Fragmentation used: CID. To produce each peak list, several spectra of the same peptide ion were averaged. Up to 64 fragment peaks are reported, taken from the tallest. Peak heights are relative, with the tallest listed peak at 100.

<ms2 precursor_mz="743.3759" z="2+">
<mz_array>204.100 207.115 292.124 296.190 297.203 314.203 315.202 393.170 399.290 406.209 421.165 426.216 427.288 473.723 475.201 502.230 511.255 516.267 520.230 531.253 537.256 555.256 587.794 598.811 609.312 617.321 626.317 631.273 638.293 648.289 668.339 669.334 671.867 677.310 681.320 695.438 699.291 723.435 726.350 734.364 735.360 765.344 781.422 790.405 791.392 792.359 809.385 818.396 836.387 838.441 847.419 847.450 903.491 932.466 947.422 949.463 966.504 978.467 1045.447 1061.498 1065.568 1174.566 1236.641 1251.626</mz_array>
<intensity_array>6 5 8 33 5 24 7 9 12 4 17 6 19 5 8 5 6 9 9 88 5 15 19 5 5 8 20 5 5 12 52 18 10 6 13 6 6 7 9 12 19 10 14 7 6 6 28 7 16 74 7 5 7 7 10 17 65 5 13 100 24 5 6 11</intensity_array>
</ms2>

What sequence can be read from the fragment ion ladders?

In neutral form, the 2+ precursor at m/z 743.3759 has a mass of 1484.737 Da.

Series: y; read from: C-terminus; start: water plus a proton (19.018):
y? 426.216: +407.198 = a gap, not read here
y? 555.256: +129.040 = E
y? 668.339: +113.083 = L/I
y? 781.422: +113.083 = L/I
y? 838.441: +57.019 = G
y? 966.504: +128.063 = Q
y? 1065.568: +99.064 = V
y? 1251.626: +186.058 = a gap, perhaps A + D, or E + G
Remaining mass between the last y ion and MH+: 234.12 = a gap, perhaps A + Y, or F + S, or H + P

b ions: N-terminus first, starting mass one proton (1.007):
b? 292.124: +291.117 = a gap, perhaps Q + Y
b? 421.165: +129.041 = E
b? 520.230: +99.065 = V
b? 648.289: +128.059 = Q
b? 818.396: +170.107 = a gap, perhaps A + V, or G + L/I

Across the two ladders, b 292.124 to the complement of y 1251.626: 57.00 = G

Together the steps give [gap 234.12]GEVQGLLE[gap 407.198], with each open stretch written as its mass. I and L are not distinguished.

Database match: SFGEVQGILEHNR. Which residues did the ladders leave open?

234.12 = SF (calculated 234.100)
407.198 = HNR (calculated 407.203)
The peptide's calculated mass is 1484.737 Da.

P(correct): 99%
Identified fragments: 292.12 (b3); 393.17 (a4); 421.17 (b4); 426.22 (y3); 502.23 (b5-18); 520.23 (b5); 555.26 (y4); 626.32 (y11(2+)); 648.29 (b6); 668.34 (y5); 669.33 (y5 iso1); 734.36 (precursor-18(2+)); 781.42 (y6); 790.41 (a8); 818.40 (b8); 838.44 (y7); 949.46 (y8-17); 966.50 (y8); 1065.57 (y9); 1251.63 (y11)